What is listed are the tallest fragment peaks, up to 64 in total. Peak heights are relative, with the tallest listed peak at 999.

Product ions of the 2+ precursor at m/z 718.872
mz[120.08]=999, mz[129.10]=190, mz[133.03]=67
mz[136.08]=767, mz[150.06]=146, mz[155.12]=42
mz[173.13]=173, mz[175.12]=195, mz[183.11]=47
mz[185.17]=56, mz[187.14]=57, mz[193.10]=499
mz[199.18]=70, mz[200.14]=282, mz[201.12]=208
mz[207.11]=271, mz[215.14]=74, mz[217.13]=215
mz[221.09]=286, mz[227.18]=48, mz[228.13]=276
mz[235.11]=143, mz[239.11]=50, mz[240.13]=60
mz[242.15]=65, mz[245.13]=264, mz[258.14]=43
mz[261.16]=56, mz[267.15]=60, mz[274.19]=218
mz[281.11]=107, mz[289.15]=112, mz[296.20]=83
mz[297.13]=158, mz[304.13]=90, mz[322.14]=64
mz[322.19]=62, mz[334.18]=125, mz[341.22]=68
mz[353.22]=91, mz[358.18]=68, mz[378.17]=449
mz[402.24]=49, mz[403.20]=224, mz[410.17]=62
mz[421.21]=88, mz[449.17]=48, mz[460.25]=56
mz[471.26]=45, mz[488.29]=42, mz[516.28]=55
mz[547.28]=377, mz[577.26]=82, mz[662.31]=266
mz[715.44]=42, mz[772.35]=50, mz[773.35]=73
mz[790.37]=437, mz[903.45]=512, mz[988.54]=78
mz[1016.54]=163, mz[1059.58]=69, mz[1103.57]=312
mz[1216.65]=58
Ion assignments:
mz,ion
136.08,imm(Y)
903.45,y8
193.10,a2
790.37,y7
547.28,y5
1103.57,y10
221.09,b2
662.31,y6
403.20,b4-H2O
274.19,y2
201.12,LS internal
175.12,y1
173.13,LS-CO internal
1016.54,y9
334.18,b3
421.21,b4
773.35,y7-NH3
199.18,LL-CO internal
242.15,LQ internal
1216.65,y11
460.25,y4
516.28,b5-H2O
772.35,y7-H2O
227.18,LL internal
183.11,LS-H2O internal
Matches: {"GYLSLLQDSGEVR": "99%"}
Mods: none | Formula: C62H101N17O22 | Calculated mass: 1435.7307 Da | From protein: Eukaryotic translation initiation factor 5A-1 (Eif5a, P63242) | Protein's organism: Mus musculus | Precursor neutral mass: 1435.729 Da

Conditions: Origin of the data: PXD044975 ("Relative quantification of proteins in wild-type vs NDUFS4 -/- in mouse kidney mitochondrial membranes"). The sample originates from Mus musculus. The study examines how loss of complex I subunit NDUFS4, in a mouse model of Leigh syndrome, affects complex I structure, assembly and function. This dataset gives label-free relative quantification of proteins in kidney mitochondrial membranes from wild-type and ndufs4 knockout littermates, with repeated injections of one sample per genotype. Sample conditions: material: kidney mitochondrial membranes; genotype: wild type; health: healthy; time: age 4-5 weeks. Digestion was done with trypsin. Data were collected with HCD fragmentation on Q Exactive HF.